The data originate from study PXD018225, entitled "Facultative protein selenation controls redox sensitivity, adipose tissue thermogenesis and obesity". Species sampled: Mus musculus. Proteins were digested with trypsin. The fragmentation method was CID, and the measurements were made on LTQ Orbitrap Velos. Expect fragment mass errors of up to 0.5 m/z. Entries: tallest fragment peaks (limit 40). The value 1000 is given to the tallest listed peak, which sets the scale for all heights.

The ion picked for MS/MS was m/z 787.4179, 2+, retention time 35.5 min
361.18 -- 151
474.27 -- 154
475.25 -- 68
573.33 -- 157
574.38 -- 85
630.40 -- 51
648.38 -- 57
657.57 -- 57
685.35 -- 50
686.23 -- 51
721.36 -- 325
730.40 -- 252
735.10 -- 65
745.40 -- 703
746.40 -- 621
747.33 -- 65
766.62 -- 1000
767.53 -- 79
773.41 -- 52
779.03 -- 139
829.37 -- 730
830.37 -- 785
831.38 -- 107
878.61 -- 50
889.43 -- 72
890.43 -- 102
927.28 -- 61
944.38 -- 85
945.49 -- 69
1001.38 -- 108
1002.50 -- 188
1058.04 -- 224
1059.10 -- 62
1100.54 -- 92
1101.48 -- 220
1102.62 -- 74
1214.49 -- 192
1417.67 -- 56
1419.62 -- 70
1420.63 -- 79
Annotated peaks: 829.37 = y8; 745.40 = b5; 721.36 = b12++; 573.33 = b3; 474.27 = y4 or b2; 361.18 = y3 or b1; 1001.38 = y10; 1100.54 = y11 or b9; 944.38 = y9; 889.43 = b7; 630.40 = b4; 685.35 = y6
Assignment: (+229.16)-MIVGN(+0.98)GSPNLARD
Reliability: 95%
PTMs: a TMT 6/10/11-plex tag on the N-terminus and deamidation on N5
Calculated monoisotopic mass: 1572.8133 Da
Error: +5.1 ppm
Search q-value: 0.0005
Source protein: Glycerol-3-phosphate acyltransferase 3 (Gpat3, Q8C0N2)
Protein positions: 426-438
Species: Mus musculus
Observed mass: 1572.821 Da
Stretches of unproven order: M1-V3, G6-S7, P8-R12